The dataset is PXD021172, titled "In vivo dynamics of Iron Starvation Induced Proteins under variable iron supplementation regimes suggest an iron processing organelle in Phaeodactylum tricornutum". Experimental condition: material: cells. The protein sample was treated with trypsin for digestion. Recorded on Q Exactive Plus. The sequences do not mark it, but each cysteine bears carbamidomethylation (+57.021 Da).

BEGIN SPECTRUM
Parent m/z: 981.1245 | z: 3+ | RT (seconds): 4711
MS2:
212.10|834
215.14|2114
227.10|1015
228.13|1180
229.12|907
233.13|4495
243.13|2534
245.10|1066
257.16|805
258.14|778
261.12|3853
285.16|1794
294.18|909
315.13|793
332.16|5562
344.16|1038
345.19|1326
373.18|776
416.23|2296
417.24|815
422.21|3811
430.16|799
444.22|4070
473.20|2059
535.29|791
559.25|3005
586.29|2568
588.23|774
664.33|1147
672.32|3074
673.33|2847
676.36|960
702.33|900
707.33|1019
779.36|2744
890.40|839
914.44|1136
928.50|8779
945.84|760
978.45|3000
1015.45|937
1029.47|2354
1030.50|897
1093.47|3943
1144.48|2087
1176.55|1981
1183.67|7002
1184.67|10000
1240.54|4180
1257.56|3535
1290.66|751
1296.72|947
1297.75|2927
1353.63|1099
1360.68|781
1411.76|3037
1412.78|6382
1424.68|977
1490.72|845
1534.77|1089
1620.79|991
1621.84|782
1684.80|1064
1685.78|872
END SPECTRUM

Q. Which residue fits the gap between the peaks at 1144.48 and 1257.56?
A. For a gap of 113.08, the match is leucine or isoleucine (L/I), with residue mass 113.08.

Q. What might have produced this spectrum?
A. LENAEDPM(ox)VELPYALFDAQDELM(ox)QK [0.99]

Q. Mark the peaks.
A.
| m/z | ion |
|---|---|
| 215.14 | a2 |
| 243.13 | b2 |
| 257.16 | y2-H2O |
| 258.14 | y2-NH3 |
| 315.13 | internal ENA |
| 332.16 | internal PYA |
| 344.16 | internal PM(ox)V |
| 422.21 | y3 |
| 430.16 | internal NAED |
| 473.20 | internal PM(ox)VE |
| 535.29 | y4 |
| 586.29 | internal PM(ox)VEL |
| 664.33 | y5 |
| 707.33 | internal PYALFD |
| 779.36 | y6 |
| 890.40 | y7-NH3 |
| 978.45 | y8 |
| 1015.45 | b9 |
| 1029.47 | y9-CH4SO |
| 1093.47 | y9 |
| 1144.48 | b10 |
| 1176.55 | y10-CH4SO |
| 1240.54 | y10 |
| 1257.56 | b11 |
| 1353.63 | y11 |
| 1360.68 | y12-CH4SO |
| 1424.68 | y12 |
| 1620.79 | y14-CH4SO |
| 1684.80 | y14 |